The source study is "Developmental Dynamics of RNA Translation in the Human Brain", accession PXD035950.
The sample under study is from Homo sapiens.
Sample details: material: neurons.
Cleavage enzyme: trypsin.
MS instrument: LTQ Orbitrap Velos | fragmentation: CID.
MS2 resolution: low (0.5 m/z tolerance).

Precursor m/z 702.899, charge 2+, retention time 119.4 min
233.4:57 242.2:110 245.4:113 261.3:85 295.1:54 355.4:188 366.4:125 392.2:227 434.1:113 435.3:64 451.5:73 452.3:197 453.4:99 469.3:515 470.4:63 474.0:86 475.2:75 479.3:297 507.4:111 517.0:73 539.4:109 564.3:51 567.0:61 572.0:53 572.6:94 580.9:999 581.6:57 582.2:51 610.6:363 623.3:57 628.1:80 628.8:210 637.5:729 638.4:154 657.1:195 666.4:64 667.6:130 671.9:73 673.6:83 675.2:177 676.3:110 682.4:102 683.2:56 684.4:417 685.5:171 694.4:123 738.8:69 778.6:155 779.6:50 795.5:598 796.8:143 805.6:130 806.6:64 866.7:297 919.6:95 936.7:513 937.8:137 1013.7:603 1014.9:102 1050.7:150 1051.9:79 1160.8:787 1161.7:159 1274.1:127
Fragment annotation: y2 +LL 245.4 | y3 +F 392.2 | y4 +F 539.4 | y5 +A 610.6 | y6 +Q 738.8 | y8 +PT 936.7 | y9 +N 1050.7 | b2 +LQ 242.2 | b3 +L 355.4 | b4 +N 469.3 | b6 +PT 667.6 | b7 +Q 795.5 | b8 +A 866.7 | b9 +F 1013.7 | b10 +F 1160.8 | y8-NH3 919.6 | b4-H2O 451.5 | b4-NH3 452.3 | b7-NH3 778.6 | b4 isotope 470.4 | b7-NH3 isotope 779.6 | y8 isotope 937.8 | b9 isotope 1014.9 | y9 isotope 1051.9 | b10 isotope 1161.7
Candidates, best first:
- LQLNPTQAFFLL, 99%
PTMs: none | Formula: C68H105N15O17 | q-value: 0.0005 | From protein: Microtubule-associated protein 1 light chain 3 alpha (MAP1LC3A, Q9H492) | Protein positions: 71-82 | Species: Homo sapiens | Precursor neutral mass: 1403.783 Da | Peptide ends: one end was not made by the enzyme | Residues the ladder does not order: L1-Q2, P5-T6